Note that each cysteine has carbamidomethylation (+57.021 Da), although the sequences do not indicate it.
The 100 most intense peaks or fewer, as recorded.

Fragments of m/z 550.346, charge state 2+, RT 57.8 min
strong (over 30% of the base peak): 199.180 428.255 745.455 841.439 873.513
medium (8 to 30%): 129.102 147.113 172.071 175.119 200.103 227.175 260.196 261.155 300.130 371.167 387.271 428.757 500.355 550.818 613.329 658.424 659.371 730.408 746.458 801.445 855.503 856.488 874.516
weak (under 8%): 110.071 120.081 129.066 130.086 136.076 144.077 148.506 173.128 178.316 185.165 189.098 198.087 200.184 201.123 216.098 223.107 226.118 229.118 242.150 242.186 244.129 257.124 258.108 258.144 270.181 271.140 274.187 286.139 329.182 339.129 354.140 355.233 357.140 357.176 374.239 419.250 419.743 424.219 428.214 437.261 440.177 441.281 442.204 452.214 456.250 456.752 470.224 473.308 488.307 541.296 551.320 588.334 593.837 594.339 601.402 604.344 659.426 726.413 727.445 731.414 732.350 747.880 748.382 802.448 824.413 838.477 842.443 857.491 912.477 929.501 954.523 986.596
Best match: LIQSGTILVR
Estimated probability: 0.50
Next best: LIQSGTIIVR (confidence 0.50)
Neutral mass: 1098.677 Da
Interpreted peaks for the leading candidate:
m/z 175.119: y1 +R
m/z 274.187: y2 +V
m/z 387.271: y3 +L
m/z 500.355: y4 +I
m/z 601.402: y5 +T
m/z 658.424: y6 +G
m/z 745.455: y7 +S
m/z 873.513: y8 +Q
m/z 437.261: y8²⁺
m/z 986.596: y9 +I
m/z 227.175: b2 +LI
m/z 355.233: b3 +Q
m/z 727.445: y7-H2O
m/z 855.503: y8-H2O
m/z 856.488: y8-NH3
m/z 428.255: y8-H2O²⁺
m/z 199.180: a2
m/z 198.087: int QS-H2O
m/z 216.098: int QS
m/z 242.150: int IQ
m/z 329.182: int IQS
m/z 200.184: a2 M+1
m/z 428.757: y8-H2O²⁺ M+1
m/z 659.426: y6 M+1
m/z 746.458: y7 M+1
m/z 857.491: y8-NH3 M+1
m/z 874.516: y8 M+1

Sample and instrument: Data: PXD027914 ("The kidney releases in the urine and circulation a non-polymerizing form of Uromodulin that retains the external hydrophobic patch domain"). Recorded for this sample: organism: Homo sapiens; method: Orbitrap Fusion Lumos, trypsin digest, EThcD. Peptides were generated by digestion with trypsin. How were the ions fragmented? By HCD.